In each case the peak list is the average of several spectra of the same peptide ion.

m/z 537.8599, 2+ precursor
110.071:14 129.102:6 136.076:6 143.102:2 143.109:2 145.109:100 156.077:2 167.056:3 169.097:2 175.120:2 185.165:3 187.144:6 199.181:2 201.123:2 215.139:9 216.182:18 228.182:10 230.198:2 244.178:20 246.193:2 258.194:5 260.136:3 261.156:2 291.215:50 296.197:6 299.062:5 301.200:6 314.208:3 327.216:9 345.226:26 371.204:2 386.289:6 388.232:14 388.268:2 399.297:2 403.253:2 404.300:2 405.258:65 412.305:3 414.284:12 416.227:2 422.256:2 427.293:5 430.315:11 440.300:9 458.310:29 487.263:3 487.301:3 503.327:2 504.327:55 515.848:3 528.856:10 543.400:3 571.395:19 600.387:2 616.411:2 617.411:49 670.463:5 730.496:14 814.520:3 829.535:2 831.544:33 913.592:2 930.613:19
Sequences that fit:
- (+144.10)-VTILVNK(+144.10)	99%
Mods: an iTRAQ 4-plex tag on the N-terminus and an iTRAQ 4-plex tag on K7
Chemical formula: C44[13C]6H91N11[15N]2O12
Calculated monoisotopic mass: 1073.7052 Da
Matched peaks:
- whole tag, 145.109
- y2+, 405.258
- y3+, 504.327
- y1+, 291.215
- y4+, 617.411
- y6+, 831.544
- b3+, 458.310
- b2+, 345.226
- b1+, 244.178
- b4+, 571.395
- a1+, 216.182
- y5+, 730.496
- y2-NH3+, 388.232
- a3+, 430.315
- precursor-H2O++, 528.856
- b3-H2O+, 440.300
- b2-H2O+, 327.216
- internal-TI, 215.139
- internal-TI-CO, 187.144
- internal-TILV, 427.293
- b5+, 670.463
- y6-NH3+, 814.520
- a4+, 543.400
- y3-NH3+, 487.301
- y4-NH3+, 600.387

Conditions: The sample originates from Plasmodium falciparum. Precursors were fragmented using HCD.